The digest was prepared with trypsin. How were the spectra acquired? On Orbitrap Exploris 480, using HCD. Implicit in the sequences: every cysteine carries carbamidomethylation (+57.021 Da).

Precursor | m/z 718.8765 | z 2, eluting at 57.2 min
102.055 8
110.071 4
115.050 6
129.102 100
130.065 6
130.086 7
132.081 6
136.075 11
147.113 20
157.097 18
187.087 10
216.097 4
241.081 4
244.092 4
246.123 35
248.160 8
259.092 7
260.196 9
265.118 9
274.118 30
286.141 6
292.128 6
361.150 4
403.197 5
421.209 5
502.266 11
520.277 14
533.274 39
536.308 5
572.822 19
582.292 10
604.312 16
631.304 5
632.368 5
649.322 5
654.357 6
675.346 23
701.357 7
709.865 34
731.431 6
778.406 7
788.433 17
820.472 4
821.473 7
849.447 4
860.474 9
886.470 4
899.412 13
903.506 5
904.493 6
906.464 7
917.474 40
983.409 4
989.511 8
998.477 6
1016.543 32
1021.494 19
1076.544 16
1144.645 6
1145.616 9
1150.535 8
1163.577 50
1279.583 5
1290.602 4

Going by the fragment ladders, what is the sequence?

At charge 2+, a precursor m/z of 718.8765 gives a neutral mass of 1435.738 Da.

With water plus a proton (19.018) as the starting point, the y ladder from the C-terminus reads:
y1 147.113: +128.095 = K
y2 248.160: +101.047 = T
y 533.274: +285.114 = residues left unassigned
y 604.312: +71.038 = A
y 675.346: +71.034 = A
y 788.433: +113.087 = L/I
y 917.474: +129.041 = E
y 1016.543: +99.069 = V
y 1144.645: +128.102 = K
Delta (MH+ - last y): 292.10 = a gap consistent with E + Y

From a start of one proton (1.007), the b ions read from the N-terminal end:
b 421.209: +420.202 = residues left unassigned
b 520.277: +99.068 = V
b 649.322: +129.045 = E

So far the sequence reads [292.10]KVELAA[285.114]TK, with masses in place of the unread parts. L = Leu or Ile.

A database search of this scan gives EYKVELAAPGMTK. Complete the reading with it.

Gap 292.10 -> EY (292.106)
Gap 285.114 -> PGM (285.115)
Calculated mass 1435.738 Da; observed 1435.738 Da.

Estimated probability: 0.99
Matched peaks: 102.055 (a1) | 129.102 (y1-H2O) | 130.086 (y1-NH3) | 136.075 (immonium Y) | 147.113 (y1) | 248.160 (y2) | 265.118 (a2) | 403.197 (b3-H2O) | 421.209 (b3) | 502.266 (b4-H2O) | 520.277 (b4) | 533.274 (y5) | 572.822 (y11^2+) | 604.312 (y6) | 631.304 (b5-H2O) | 649.322 (b5) | 654.357 (y12^2+) | 675.346 (y7) | 709.865 (p-H2O^2+) | 788.433 (y8) | 886.470 (b8-H2O) | 917.474 (y9) | 1016.543 (y10) | 1144.645 (y11)